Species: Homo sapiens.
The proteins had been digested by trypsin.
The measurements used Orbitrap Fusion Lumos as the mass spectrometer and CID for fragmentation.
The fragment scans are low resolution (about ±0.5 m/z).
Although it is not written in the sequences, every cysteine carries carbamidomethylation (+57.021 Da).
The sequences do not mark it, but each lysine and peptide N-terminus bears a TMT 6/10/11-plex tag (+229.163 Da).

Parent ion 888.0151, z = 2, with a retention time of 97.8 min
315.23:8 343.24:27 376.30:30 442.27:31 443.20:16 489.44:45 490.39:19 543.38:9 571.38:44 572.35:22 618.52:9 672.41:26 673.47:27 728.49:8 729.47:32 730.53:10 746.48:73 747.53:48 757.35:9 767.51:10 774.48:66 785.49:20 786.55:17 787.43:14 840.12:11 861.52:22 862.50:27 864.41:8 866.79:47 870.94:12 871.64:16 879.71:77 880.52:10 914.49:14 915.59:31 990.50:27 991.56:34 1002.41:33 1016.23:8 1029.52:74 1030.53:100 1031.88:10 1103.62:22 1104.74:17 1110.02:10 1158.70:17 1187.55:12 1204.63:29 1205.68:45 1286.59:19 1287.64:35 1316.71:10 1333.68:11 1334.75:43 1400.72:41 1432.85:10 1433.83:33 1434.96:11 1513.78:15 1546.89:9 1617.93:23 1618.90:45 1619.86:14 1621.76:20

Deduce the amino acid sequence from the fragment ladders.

At charge 2+, a precursor m/z of 888.0151 gives a neutral mass of 1774.016 Da.

y fragments, read from the C-terminus, starting with one water and one proton (19.018):
y1 376.30: +357.28 = K(+229.16)
y2 489.44: +113.14 = L/I
y3 618.52: +129.08 = E
y4 746.48: +127.96 = Q
y5 861.52: +115.04 = D
y6 990.50: +128.98 = E
y7 1103.62: +113.12 = L/I
y8 1204.63: +101.01 = T
y9 1333.68: +129.05 = E
y10 1432.85: +99.17 = V
Spacing between the final y ion and MH+: 342.17 = L/I with the terminal +229.16

Stepping through the b ions from the N-terminus, beginning from a proton (1.007):
b1 343.24: +342.23 = L/I with the terminal +229.16
b2 442.27: +99.03 = V
b3 571.38: +129.11 = E
b4 672.41: +101.03 = T
b5 785.49: +113.08 = L/I
b6 914.49: +129.00 = E
b7 1029.52: +115.03 = D
b9 1286.59: +257.07 = a gap that fits A + W, or C(+57.02) + P, or E + Q, or R + T (order open)
What remains between the final b ion and the whole peptide (MH+, less water)? 470.42 = a gap that fits K(+229.16) + L/I (order open)

Matched peptide: LVETLEDQELK. Calculated mass: 1774.013 Da. Telling L from I takes more than these masses.

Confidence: 99%
Fragment matches: 376.30 y1 +K, 489.44 y2 +L, 618.52 y3 +E, 746.48 y4 +Q, 861.52 y5 +D, 990.50 y6 +E, 1103.62 y7 +L, 1204.63 y8 +T, 1333.68 y9 +E, 1432.85 y10 +V, 343.24 b1 +L, 442.27 b2 +V, 571.38 b3 +E, 672.41 b4 +T, 785.49 b5 +L, 914.49 b6 +E, 1029.52 b7 +D, 1286.59 b9 +QE, 728.49 y4-H2O, 729.47 y4-NH3, 1187.55 y8-NH3, 1316.71 y9-NH3, 767.51 b5-H2O, 315.23 a1, 543.38 a3, 490.39 y2 isotope, 572.35 b3 isotope, 730.53 y4-NH3 isotope, 1104.74 y7 isotope